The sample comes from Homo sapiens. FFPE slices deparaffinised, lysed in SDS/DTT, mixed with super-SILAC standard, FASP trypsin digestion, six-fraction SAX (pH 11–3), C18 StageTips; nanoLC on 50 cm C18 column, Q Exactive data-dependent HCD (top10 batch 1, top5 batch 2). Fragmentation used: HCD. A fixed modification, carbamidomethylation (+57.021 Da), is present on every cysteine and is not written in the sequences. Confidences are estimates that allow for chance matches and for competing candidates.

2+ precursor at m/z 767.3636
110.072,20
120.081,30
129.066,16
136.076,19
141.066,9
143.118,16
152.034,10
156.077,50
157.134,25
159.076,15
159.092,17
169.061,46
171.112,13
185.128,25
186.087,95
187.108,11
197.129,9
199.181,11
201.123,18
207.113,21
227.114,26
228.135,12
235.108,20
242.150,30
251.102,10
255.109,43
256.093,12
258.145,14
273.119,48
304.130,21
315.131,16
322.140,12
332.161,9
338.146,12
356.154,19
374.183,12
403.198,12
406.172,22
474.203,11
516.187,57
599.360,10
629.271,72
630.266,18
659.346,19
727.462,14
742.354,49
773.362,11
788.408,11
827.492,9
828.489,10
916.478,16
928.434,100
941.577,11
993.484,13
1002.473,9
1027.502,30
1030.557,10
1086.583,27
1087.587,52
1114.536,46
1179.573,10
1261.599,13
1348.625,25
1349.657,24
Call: GQSFSVWILCEAH
Certainty: 0.99
Modified residues: only the fixed ones
Precursor mass error: +2.9 ppm
Backbone bonds with an ion: 11 of 12
Neutral mass: 1532.713 Da
Peak labels: 928.434 (y7); 186.087 (b2); 629.271 (y5); 516.187 (y4); 156.077 (y1); 742.354 (y6); 273.119 (b3); 1114.536 (y9); 169.061 (b2-NH3); 255.109 (b3-H2O); 120.081 (imm. F); 1027.502 (y8); 227.114 (y2); 1348.625 (y11); 304.130 (int SFS-H2O); 207.113 (int SF-CO); 110.072 (imm. H); 235.108 (int SF); 356.154 (y3); 159.092 (imm. W); 1261.599 (y10); 322.140 (int SFS); 338.146 (y3-H2O); 256.093 (b3-NH3); 187.108 (int SV); 474.203 (int LCEA)